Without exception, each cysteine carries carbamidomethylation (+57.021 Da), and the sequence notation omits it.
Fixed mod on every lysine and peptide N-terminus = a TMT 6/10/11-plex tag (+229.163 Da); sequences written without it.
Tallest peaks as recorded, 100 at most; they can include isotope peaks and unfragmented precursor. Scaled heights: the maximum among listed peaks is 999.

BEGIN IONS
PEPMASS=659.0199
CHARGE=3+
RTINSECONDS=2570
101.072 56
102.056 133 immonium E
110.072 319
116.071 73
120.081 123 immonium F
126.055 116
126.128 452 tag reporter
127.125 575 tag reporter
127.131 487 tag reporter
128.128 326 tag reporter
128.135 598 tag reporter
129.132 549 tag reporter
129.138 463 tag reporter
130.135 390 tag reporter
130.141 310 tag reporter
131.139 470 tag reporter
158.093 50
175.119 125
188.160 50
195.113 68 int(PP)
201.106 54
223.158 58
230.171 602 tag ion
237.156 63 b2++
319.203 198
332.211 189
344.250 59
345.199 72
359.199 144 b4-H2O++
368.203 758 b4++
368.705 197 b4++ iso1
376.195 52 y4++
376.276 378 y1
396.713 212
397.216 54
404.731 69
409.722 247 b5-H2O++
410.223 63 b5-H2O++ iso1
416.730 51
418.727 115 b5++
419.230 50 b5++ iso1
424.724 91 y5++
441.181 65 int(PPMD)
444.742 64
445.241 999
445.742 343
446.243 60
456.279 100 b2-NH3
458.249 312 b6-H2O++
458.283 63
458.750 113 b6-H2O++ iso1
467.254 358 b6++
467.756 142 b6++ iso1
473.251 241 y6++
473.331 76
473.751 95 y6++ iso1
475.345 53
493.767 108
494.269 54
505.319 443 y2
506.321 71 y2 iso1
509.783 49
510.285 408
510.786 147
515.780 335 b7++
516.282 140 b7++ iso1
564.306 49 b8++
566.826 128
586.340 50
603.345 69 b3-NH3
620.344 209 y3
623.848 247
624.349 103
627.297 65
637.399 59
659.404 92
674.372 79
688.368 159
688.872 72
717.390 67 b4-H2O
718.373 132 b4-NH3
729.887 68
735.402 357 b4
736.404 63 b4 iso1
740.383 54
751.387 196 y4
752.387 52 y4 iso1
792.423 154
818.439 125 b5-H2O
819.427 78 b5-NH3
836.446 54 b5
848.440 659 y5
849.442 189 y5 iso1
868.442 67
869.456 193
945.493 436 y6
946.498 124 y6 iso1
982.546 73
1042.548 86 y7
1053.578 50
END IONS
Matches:
  RSFDTPPPPMDEK	very strong, 99%
Elemental formula: C82[13C]8H141N19[15N]2O26S | Precursor error: +4.7 ppm | Share of listed intensity explained: 69% | Bonds covered: 10 of 12 | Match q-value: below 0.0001 | Observed mass: 1974.038 Da

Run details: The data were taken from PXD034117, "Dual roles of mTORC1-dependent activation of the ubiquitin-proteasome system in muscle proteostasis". The sample is from Mus musculus. Experimental condition: material: skeletal muscle. Proteolytic enzyme: trypsin. The mass spectrometer used for acquisition was Q Exactive HF.